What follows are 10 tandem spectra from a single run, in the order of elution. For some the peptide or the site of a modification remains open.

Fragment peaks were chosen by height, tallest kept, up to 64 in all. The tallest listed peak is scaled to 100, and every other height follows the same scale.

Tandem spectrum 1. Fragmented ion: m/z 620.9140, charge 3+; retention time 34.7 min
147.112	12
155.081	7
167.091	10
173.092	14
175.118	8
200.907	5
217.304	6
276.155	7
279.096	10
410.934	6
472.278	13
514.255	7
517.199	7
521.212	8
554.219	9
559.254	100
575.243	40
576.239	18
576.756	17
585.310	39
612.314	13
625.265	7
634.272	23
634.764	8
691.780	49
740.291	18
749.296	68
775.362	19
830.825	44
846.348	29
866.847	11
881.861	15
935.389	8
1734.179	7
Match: EAYDDDEEDH(cam)PGGAQR
Posterior probability: 25%
Alternative assignments: EAYDDDE(cam)EDHPGGAQR - 5%; EAYDDDEE(cam)DHPGGAQR - 5%; something else - 65%
The fragments leave the site open.
Explained peaks (top candidate):
PG internal	155.08
a2	173.09
y1	175.12
YD internal	279.10
y14^3	554.22
y10^2	576.76
y6	585.31
y11-H2O^2	625.27
y11^2	634.27
y12^2	691.78
y13-H2O^2	740.29
y13^2	749.30
y14^2	830.83

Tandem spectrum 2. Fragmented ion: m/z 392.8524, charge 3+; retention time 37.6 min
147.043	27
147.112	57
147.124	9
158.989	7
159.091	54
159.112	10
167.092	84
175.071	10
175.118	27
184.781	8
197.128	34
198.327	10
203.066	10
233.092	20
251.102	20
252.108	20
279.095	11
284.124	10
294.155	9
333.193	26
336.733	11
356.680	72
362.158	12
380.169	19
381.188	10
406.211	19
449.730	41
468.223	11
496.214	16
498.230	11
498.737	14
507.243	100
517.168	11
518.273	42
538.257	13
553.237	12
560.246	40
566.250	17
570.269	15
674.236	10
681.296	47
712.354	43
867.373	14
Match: YDSVH(cam)GQWK
Posterior probability: 75%
Alternative assignments: something else - 25%
Explained peaks:
y1	147.11
imm. W	159.09
DS-CO internal	175.07
DS internal	203.07
a2	251.10
H(cam)G internal	252.11
b2	279.10
VH(cam) internal	294.16
y2	333.19
y5^2	356.68
H(cam)GQ internal	380.17
SVH(cam) internal	381.19
y6^2	406.21
y7^2	449.73
DSVH(cam) internal	496.21
y8-H2O^2	498.23
y8-NH3^2	498.74
y8^2	507.24
y4	518.27
H(cam)GQW internal	566.25
y5	712.35

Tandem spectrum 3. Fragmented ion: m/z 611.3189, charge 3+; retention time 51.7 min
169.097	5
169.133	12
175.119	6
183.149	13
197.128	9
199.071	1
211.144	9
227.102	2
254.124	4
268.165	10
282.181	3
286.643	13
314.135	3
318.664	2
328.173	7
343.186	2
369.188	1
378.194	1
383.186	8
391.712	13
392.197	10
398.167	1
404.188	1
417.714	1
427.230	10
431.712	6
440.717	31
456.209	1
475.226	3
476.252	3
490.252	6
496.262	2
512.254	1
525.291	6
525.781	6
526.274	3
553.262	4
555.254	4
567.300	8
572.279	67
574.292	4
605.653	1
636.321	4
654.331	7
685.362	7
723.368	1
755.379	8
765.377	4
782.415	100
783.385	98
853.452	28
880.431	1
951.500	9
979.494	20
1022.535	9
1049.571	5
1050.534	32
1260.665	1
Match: (cam)-NRPAASEPVAPLPANDR
Posterior probability: 60%
Alternative assignments: something else - 40%
Explained peaks:
PA internal	169.10
PV-CO internal	169.13
y1	175.12
PL-CO internal	183.15
PV internal	197.13
PL internal	211.14
EP internal	227.10
PVA internal	268.17
APL internal	282.18
y5^2	286.64
SEP internal	314.14
b6-H2O^2	318.66
b2	328.17
y6^2	343.19
b7-H2O^2	383.19
y7^2	391.71
PAND internal	398.17
y3	404.19
y8^2	427.23
b8-H2O^2	431.71
b8^2	440.72
PAASE internal	456.21
y4	475.23
b9^2	490.25
b4	496.26
y10^2	525.29
PAASEP internal	553.26
y5-NH3	555.25
b5	567.30
y5	572.28
b11^2	574.29
b6-H2O	636.32
b6	654.33
y6	685.36
y7	782.42
y8	853.45
b8	880.43
a9	951.50
b9	979.49
a10	1022.54
y10	1049.57
b10	1050.53
b12	1260.67

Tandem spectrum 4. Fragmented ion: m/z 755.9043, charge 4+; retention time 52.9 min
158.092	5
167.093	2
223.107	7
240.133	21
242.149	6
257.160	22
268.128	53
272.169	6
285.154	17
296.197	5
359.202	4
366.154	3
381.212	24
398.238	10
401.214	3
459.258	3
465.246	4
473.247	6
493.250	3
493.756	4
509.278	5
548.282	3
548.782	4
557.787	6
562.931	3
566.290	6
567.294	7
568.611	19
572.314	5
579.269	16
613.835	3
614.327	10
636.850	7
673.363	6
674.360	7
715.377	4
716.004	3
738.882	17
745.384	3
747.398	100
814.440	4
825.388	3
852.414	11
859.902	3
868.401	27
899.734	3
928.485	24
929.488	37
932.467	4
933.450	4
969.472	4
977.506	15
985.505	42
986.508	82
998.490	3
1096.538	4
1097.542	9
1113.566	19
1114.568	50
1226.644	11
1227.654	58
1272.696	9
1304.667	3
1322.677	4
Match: not identified

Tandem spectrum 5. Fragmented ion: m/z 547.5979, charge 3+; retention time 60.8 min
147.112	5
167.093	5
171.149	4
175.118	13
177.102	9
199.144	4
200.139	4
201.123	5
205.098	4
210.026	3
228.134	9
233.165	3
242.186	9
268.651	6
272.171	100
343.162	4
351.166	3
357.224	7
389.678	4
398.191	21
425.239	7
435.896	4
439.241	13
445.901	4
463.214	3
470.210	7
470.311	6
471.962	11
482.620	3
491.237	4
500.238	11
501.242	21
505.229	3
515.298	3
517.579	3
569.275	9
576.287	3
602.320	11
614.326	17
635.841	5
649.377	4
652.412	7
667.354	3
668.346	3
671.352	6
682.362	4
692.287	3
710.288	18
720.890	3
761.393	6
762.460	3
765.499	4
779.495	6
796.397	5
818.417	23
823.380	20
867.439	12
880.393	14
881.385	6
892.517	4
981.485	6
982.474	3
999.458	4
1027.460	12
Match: (cam)-SNEHQGIGFLNDPR
Posterior probability: 45%
Alternative assignments: SNEH(cam)QGIGFLNDPR - 20%; SNE(cam)HQGIGFLNDPR - 5%; something else - 30%
The fragments leave the site open.
Explained peaks (top candidate):
y1	175.12
GF-CO internal	177.10
LN-CO internal	200.14
GF internal	205.10
LN internal	228.13
y2	272.17
LND internal	343.16
y4	501.24
b9-H2O^2	505.23
y5	614.33
b6	710.29
y6	761.39
y7	818.42
b7	823.38
b8	880.39
b9	1027.46

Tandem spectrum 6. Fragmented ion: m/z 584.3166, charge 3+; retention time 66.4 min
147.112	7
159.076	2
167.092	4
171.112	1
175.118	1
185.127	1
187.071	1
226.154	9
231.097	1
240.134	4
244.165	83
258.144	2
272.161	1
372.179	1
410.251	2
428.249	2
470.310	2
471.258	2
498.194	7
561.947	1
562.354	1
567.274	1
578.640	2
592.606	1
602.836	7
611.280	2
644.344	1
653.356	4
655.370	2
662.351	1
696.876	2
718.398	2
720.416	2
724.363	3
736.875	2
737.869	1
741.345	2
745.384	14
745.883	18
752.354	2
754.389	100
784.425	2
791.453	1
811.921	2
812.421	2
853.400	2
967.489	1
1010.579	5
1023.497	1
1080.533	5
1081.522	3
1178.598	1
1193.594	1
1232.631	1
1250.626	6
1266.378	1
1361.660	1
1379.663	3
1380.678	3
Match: KEGLGGLELLH(cam)TSDPK
Posterior probability: 90%
Elemental formula: C76H127N21O26
Explained peaks:
y1	147.11
EG-CO internal	159.08
GL internal	171.11
EG internal	187.07
y2-H2O	226.15
b2-H2O	240.13
y2	244.17
b2	258.14
b4	428.25
H(cam)TSD internal	498.19
p-NH3^3	578.64
b11^2	602.84
b12^2	653.36
b7	655.37
y12^2	662.35
b13^2	696.88
y6	741.35
b14-H2O^2	745.38
b14-NH3^2	745.88
b14^2	754.39
b8	784.43
y15^2	811.92
y15^2 M+1	812.42
b10	1010.58

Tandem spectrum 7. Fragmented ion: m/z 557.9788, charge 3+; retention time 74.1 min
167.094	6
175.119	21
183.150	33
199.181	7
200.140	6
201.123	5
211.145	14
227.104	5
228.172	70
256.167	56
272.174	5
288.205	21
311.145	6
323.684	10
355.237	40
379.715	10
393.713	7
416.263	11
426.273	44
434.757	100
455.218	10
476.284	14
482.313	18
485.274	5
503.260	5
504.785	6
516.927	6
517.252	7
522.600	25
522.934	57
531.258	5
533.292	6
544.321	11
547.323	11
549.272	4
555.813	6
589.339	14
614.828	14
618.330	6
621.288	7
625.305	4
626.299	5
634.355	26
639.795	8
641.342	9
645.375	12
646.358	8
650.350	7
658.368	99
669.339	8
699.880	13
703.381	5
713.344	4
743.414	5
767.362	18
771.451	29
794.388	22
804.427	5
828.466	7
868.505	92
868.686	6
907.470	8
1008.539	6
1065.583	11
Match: (cam)-VVVAYGGTPINQQLR
Posterior probability: 75%
Alternative assignments: something else - 25%
Explained peaks:
y1	175.12
PI-CO internal	183.15
PI internal	211.15
a2	228.17
b2	256.17
y2	288.21
b3	355.24
y3	416.26
b4	426.27
y7^2	434.76
y8^2	485.27
y9-H2O^2	504.79
y10-H2O^2	533.29
y4	544.32
b5	589.34
y11-H2O^2	614.83
y5-NH3	641.34
b6	646.36
y12-H2O^2	650.35
y5	658.37
y13-H2O^2	699.88
b7	703.38
y6	771.45
b8	804.43
y7	868.51
y10-H2O	1065.58

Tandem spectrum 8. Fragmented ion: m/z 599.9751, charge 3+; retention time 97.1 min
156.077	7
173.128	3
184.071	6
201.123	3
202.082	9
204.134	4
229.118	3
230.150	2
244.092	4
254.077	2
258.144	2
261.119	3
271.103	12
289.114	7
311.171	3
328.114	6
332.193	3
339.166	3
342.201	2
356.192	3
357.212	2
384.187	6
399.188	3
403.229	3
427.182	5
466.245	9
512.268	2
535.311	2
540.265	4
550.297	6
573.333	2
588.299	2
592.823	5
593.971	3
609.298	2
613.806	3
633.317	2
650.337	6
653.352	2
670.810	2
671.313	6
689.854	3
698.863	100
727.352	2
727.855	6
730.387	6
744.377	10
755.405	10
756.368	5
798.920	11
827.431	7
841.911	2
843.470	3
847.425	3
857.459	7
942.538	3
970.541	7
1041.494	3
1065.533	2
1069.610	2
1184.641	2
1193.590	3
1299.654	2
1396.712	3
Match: (cam)-SGSLKLYYREYFSK
Posterior probability: 40%
Alternative assignments: something else - 60%
Explained peaks:
SL-CO internal	173.13
b2-H2O	184.07
SL internal	201.12
b2	202.08
GSL internal	258.14
a3	261.12
b3-H2O	271.10
b3	289.11
b4-H2O	384.19
p-H2O^3	593.97
y10-H2O^2	689.85
y10^2	698.86
y11^2	755.41
y12^2	798.92
y13^2	827.43
y10	1396.71

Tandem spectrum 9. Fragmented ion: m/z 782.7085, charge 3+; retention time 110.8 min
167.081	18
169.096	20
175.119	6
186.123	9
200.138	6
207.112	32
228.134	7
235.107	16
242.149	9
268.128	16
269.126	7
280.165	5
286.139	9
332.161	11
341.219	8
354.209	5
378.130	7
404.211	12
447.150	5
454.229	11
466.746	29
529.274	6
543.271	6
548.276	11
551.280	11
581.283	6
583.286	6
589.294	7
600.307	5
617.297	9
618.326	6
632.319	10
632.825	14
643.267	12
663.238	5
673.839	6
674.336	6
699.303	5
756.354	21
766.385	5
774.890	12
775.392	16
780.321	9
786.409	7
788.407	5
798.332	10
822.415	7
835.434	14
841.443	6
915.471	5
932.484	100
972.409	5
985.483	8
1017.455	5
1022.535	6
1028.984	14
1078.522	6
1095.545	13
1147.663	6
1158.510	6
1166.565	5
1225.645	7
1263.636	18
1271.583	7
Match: SFFDDSVPSTPAYPGNLFAE(cam)K
Posterior probability: 35%
Alternative assignments: something else - 65%
Explained peaks:
PA internal	169.10
NL-CO internal	200.14
a2	207.11
NL internal	228.13
b2	235.11
PST-H2O internal	268.13
PGN internal	269.13
PST internal	286.14
PAY internal	332.16
FDD internal	378.13
y3	404.21
PSTPA internal	454.23
y8^2	466.75
PGNLF internal	529.27
y9^2	548.28
y4	551.28
y11^2	632.32
y11^2 M+1	632.83
y12-H2O^2	673.84
y12-NH3^2	674.34
y14-NH3^2	766.39
y14^2	774.89
y14^2 M+1	775.39
b7-H2O	780.32
b7	798.33
y7	835.43
y8-NH3	915.47
y8	932.48
y9-NH3	1078.52
y9	1095.55
y10	1166.57
y11	1263.64

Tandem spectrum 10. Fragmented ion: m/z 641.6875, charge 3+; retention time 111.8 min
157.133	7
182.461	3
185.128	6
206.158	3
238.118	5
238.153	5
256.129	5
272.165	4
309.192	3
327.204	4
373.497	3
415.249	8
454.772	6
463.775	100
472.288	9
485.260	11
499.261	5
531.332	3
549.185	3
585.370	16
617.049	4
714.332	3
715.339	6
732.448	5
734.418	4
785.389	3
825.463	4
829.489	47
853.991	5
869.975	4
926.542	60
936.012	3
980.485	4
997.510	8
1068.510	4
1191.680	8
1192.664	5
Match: LASFQNAPS(-h2o)VPPFLSLPR
Posterior probability: 35%
Alternative assignments: something else - 65%
Explained peaks:
a2	157.13
b2	185.13
APS(-h2o) internal	238.12
y7^2	415.25
y8-H2O^2	454.77
y8^2	463.78
y4	472.29
y5	585.37
b7-NH3	715.34
y6	732.45
y7	829.49
y16^2	869.98
y8	926.54
b10-NH3	980.49
b10	997.51
y11	1191.68

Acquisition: Source organism: Arabidopsis thaliana. Cleavage enzyme: trypsin.